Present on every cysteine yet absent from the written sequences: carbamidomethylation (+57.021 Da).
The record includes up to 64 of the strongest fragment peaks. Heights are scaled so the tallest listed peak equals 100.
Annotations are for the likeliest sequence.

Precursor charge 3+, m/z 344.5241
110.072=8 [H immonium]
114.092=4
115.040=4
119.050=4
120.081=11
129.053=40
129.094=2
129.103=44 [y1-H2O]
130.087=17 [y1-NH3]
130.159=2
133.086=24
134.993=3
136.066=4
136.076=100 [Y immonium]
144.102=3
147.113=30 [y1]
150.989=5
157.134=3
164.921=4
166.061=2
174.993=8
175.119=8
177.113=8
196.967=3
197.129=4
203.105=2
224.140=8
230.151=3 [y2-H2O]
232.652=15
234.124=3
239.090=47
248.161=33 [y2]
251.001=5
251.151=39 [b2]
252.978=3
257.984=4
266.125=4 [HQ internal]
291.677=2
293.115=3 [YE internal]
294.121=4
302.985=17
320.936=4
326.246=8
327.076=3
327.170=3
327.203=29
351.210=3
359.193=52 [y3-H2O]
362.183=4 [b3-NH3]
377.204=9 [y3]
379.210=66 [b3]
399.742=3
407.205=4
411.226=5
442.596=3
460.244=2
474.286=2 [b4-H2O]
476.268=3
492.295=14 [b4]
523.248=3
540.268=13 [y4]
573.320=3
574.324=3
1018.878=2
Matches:
1. LHQLYETK (0.99)
Mods: none | Monoisotopic mass: 1030.5447 Da | Matched intensity: 57% | Backbone bonds with an ion: 6 of 7 | Residues the ladder does not order: L1-H2

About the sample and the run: The origin of the sample is Homo sapiens. enzyme=trypsin. Method used for fragmentation: HCD.